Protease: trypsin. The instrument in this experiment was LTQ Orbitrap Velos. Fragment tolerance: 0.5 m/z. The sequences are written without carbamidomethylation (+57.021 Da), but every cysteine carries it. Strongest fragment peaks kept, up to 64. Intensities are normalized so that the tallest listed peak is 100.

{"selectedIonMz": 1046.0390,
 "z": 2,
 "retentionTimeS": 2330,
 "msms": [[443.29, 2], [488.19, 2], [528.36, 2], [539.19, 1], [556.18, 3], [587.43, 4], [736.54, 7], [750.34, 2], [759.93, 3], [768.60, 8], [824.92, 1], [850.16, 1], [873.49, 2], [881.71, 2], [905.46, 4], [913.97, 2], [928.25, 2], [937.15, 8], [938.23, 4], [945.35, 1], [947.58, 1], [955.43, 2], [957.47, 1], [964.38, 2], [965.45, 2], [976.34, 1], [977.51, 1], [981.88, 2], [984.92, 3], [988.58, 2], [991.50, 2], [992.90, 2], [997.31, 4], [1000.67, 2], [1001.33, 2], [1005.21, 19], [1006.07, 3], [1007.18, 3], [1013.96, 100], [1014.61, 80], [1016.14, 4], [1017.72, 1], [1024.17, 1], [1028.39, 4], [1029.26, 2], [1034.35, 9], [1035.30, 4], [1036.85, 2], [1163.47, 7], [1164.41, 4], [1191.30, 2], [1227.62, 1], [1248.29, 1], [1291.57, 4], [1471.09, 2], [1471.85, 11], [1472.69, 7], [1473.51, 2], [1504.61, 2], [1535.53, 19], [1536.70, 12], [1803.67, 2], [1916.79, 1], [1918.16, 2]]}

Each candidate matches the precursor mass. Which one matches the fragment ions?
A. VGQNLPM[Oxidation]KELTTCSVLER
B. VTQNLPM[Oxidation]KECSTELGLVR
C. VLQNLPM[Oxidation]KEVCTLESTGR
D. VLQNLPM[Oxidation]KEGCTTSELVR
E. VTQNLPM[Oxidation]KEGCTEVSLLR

The answer is E. b and y ions matched in the spectrum: 4 for A, 11 for B, 1 for C, 2 for D and 16 for E.

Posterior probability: 99%
Peak identities:
- 556.18: b5
- 587.43: y5
- 768.60: y13^2
- 881.71: y15^2
- 937.15: y16-H2O^2
- 1034.35: y9
- 1035.30: y9 iso1
- 1163.47: y10
- 1164.41: y10 iso1
- 1291.57: y11
- 1504.61: b13
- 1535.53: y13
- 1536.70: y13 iso1